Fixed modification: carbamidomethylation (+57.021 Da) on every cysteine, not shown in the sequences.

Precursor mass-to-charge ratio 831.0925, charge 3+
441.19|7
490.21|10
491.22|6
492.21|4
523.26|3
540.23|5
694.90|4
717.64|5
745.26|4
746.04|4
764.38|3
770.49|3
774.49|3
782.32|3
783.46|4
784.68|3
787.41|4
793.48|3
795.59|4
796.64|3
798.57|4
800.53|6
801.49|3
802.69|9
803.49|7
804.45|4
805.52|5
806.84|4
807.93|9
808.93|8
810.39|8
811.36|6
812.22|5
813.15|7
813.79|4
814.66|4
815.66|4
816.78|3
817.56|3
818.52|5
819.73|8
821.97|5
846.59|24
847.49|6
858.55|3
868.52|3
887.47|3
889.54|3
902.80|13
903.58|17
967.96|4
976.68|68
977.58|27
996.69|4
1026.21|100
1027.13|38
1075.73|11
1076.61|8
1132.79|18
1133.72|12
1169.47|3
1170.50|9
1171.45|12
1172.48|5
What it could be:
* LNNVVFLSDTGTNINCQATKGPK (0.90)
Modified residues: only the fixed ones
Intensity explained: 45%
Bonds covered: 9 of 22
Protein: Oncostatin-M-specific receptor subunit beta (Osmr, O70458)
Location: 199-221
Organism: Mus musculus
Precursor neutral mass: 2490.256 Da
Order not fixed by the main ion series: L1-N2, D9-T10, G11-N15, C16-K23
Interpreted peaks: {"441.19": "b4", "540.23": "b5", "694.90": "y13^2", "783.46": "b7-17", "800.53": "b7", "801.49": "b7+i", "846.59": "y16^2", "887.47": "b8", "889.54": "y8", "902.80": "y17^2", "976.68": "y18^2", "1026.21": "y19^2", "1075.73": "y20^2", "1132.79": "y21^2"}

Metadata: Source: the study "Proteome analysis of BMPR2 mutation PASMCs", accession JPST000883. Species: Mus musculus. The sample: material: pulmonary artery smooth muscle cells; genotype: BMPR2 mutant, PERK conditional knockout; treatment: hypoxia. The proteins had been digested by trypsin. Acquisition instrument: Orbitrap Fusion ETD. Fragment masses are of low resolution, good to about 0.5 m/z.